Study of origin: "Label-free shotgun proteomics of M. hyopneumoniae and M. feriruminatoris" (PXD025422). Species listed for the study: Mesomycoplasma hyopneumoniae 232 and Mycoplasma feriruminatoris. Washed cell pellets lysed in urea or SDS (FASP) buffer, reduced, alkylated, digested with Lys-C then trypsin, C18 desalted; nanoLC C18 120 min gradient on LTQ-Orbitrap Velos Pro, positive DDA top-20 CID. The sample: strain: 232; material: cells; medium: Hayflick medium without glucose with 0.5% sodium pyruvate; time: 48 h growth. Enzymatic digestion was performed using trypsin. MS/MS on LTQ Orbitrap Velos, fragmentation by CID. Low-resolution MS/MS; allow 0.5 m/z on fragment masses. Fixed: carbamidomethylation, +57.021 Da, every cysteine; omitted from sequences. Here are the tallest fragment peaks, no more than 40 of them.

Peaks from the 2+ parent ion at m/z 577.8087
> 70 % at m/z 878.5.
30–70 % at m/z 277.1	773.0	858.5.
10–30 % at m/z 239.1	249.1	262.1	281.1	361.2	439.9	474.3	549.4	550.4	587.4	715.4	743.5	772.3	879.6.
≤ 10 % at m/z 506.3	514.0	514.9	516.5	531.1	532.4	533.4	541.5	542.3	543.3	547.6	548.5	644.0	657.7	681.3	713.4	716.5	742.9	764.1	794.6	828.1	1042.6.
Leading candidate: FEYQLLVDK
Probability correct: 99%
Modifications: none
Elemental formula: C55H83N11O16
Calculated monoisotopic mass: 1153.6019 Da
Mass error: +0.8 ppm
Cleavages seen: 6 of 8
Protein match: P95 outer membrane protein (P95, Q601C2)
Residues: 404-412
Marked peaks: 262.1: y2; 361.2: y3; 474.3: y4; 587.4: y5; 715.4: y6; 878.5: y7; 439.9: y7^2; 277.1: b2; 681.3: b5; 794.6: b6; 249.1: a2; 716.5: y6 iso1; 879.6: y7 iso1